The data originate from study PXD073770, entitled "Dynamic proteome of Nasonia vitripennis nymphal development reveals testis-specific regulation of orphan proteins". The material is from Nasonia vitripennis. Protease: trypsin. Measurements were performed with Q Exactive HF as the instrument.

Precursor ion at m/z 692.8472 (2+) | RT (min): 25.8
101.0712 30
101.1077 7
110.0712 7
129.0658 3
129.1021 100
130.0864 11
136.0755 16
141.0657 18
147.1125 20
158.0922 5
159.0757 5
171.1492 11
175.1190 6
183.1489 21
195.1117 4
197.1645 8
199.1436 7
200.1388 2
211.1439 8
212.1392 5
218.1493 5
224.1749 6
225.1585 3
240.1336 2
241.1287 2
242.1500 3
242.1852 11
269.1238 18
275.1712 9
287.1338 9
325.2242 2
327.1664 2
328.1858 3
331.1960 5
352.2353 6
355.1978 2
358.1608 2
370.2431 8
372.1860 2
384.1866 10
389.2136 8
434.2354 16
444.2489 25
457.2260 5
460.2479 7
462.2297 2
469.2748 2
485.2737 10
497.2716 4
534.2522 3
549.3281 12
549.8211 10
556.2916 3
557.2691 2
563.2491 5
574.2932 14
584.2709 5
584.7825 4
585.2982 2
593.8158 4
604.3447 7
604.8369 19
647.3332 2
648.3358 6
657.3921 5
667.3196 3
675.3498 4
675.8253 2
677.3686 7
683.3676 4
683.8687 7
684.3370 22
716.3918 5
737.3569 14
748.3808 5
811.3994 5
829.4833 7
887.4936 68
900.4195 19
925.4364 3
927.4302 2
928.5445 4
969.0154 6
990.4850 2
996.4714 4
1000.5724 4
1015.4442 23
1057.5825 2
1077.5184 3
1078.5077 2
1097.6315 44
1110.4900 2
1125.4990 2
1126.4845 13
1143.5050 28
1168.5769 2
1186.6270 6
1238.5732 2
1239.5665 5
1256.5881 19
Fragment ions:
- y1 +K, 147.1125
- y2 +A, 218.1493
- y3 +G, 275.1712
- y4 +N, 389.2136
- y5 +A, 460.2479
- y6 +N, 574.2932
- y7 +Y, 737.3569
- y8 +Y, 900.4195
- y9 +D, 1015.4442
- y10 +Q, 1143.5050
- y11 +L, 1256.5881
- b2 +KL, 242.1852
- b3 +Q, 370.2431
- b4 +D, 485.2737
- b5 +Y, 648.3358
- b6 +Y, 811.3994
- b7 +N, 925.4364
- b8 +A, 996.4714
- b10²⁺ +NG, 584.2709
- b11 +A, 1238.5732
- y1-H2O, 129.1021
- y1-NH3, 130.0864
- y2-H2O, 200.1388
- y4-NH3, 372.1860
- y6-NH3, 557.2691
- y10-H2O, 1125.4990
- y10-NH3, 1126.4845
- y10-H2O²⁺, 563.2491
- y11-NH3, 1239.5665
- b2-H2O, 224.1749
- b2-NH3, 225.1585
- b3-H2O, 352.2353
- a1, 101.1077
- precursor-NH3²⁺, 684.3370
- imm(Q), 101.0712
- imm(Y), 136.0755
Putative peptide: KLQDYYNANGAK (firm, 99%)
Error: +1.1 ppm
Intensity explained: 48%
Protein match: Glucose-6-phosphate isomerase (100115189, A0A7M6UW58)
Protein positions: 15-26
Residues the ladder does not order: none
Probably mixed in: GTQPIPLKDGTTR/2 at m/z 692.39, with b2 159.0757, y1 175.1190, b3 287.1338, b4 384.1866, y4 434.2354, b5 497.2716, y8 887.4936, y9 1000.5724, y10 1097.6315